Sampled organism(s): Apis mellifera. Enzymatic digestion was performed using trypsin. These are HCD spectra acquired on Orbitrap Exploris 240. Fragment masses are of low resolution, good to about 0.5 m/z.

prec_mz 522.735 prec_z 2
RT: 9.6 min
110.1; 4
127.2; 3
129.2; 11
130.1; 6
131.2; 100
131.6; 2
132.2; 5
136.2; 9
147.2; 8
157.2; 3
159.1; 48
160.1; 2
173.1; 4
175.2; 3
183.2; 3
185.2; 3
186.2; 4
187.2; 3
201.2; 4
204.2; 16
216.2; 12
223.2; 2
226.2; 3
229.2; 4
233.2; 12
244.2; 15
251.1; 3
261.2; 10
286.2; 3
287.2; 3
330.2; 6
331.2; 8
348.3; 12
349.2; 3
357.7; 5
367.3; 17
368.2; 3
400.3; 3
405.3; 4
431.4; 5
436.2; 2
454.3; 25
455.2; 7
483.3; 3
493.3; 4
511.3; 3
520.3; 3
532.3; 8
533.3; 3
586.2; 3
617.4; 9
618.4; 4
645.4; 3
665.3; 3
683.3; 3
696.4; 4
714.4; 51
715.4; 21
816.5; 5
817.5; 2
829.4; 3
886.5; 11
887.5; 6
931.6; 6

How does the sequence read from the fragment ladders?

In neutral form, the 2+ precursor at m/z 522.735 has a mass of 1043.455 Da.

y series, read from the C-terminus, starting from water plus a proton (19.018):
y1 147.2: +128.2 = K/Q
y2 204.2: +57.0 = G
y3 367.3: +163.1 = Y
y4 454.3: +87.0 = S
y5 617.4: +163.1 = Y
y6 714.4: +97.0 = P
y7 829.4: +115.0 = D
y8 886.5: +57.1 = G
Last y ion to MH+: 158.0 = a gap that could be A + S, or G + T

b series, reading in from the N-terminus, initial value a proton (1.007):
b2 159.1: +158.1 = a gap that could be A + S, or G + T
b3 216.2: +57.1 = G
b4 331.2: +115.0 = D

These singly charged ions give only part of the sequence: [gap 158.1]GDPYSYG(K/Q).

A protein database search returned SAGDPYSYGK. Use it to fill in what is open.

The gap of 158.1 is SA, calculated 158.069.
Whole peptide: calculated 1043.456 Da, measured 1043.455.

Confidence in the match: 99%
What each peak is:
  147.2 y1
  204.2 y2
  367.3 y3
  454.3 y4
  617.4 y5
  714.4 y6
  357.7 y6^2+
  829.4 y7
  886.5 y8
  159.1 b2
  216.2 b3
  331.2 b4
  129.2 y1-H2O
  186.2 y2-H2O
  696.4 y6-H2O
  131.2 a2
  400.3 a5
  136.2 Y immonium
  368.2 y3 iso1
  455.2 y4 iso1
  618.4 y5 iso1
  715.4 y6 iso1
  887.5 y8 iso1